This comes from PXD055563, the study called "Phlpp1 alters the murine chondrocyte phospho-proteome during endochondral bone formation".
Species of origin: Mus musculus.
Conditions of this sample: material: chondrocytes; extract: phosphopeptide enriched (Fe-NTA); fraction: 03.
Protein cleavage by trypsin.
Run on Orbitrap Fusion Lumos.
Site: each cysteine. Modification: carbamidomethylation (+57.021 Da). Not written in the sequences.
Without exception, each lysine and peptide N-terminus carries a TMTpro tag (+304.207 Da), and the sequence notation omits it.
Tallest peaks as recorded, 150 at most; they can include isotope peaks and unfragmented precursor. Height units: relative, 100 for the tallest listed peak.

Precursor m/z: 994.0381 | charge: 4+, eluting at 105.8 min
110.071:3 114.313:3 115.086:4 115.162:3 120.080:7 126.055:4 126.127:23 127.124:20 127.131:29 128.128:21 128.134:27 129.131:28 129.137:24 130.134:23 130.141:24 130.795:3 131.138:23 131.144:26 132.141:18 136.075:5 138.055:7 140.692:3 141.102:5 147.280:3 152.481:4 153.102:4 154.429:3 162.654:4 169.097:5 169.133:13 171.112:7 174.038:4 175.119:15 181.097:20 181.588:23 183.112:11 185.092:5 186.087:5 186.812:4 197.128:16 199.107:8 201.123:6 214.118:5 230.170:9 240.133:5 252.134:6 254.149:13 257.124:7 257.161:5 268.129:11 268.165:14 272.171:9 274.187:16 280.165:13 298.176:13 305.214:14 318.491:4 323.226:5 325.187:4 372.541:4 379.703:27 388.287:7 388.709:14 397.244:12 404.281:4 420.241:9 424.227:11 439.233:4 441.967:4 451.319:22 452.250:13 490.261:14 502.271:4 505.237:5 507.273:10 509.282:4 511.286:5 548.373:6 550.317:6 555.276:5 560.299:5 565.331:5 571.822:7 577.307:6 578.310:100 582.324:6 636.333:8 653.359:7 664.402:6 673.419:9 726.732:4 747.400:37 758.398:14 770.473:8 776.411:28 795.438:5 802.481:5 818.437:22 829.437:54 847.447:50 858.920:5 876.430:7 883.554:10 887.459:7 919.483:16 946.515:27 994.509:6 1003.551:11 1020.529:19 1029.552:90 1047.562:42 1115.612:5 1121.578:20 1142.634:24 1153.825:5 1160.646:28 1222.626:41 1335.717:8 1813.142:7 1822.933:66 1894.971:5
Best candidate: DSAPTAVTIPVAPTVVNAAAPSTTTLTTTTAGTVSEVR - 99%
Fragment ions: 126.127 tag reporter; 127.124 tag reporter; 127.131 tag reporter; 128.128 tag reporter; 128.134 tag reporter; 129.131 tag reporter; 129.137 tag reporter; 130.134 tag reporter; 130.141 tag reporter; 131.138 tag reporter; 131.144 tag reporter; 132.141 tag reporter; 141.102 AP-CO internal; 169.097 AP internal; 169.133 PV-CO internal; 171.112 AV internal; 175.119 y1; 181.097 PT-H2O internal; 183.112 VT-H2O internal; 185.092 PS internal; 186.087 NA internal; 197.128 PV internal; 199.107 PT internal; 201.123 VT internal; 214.118 VN internal; 240.133 AAP internal; 257.124 NAA internal; 257.161 y2-NH3; 268.165 PVA internal; 274.187 y2; 280.165 PTV-H2O internal; 298.176 PTV internal; 305.214 cleaved tag; 397.244 PTVV internal; 420.241 b1; 490.261 y4; 507.273 b2; 511.286 PTVVN internal; 550.317 a3; 560.299 b3-H2O; 565.331 PVAPTV internal; 578.310 b3; 582.324 PTVVNA internal; 747.400 y7; 758.398 b5-H2O; 776.411 b5; 818.437 y8; 829.437 b6-H2O; 847.447 b6; 919.483 y9; 946.515 b7; 1020.529 y10; 1029.552 b8-H2O; 1047.562 b8; 1121.578 y11; 1142.634 b9-H2O; 1160.646 b9; 1222.626 y12; 1335.717 y13; 1822.933 y18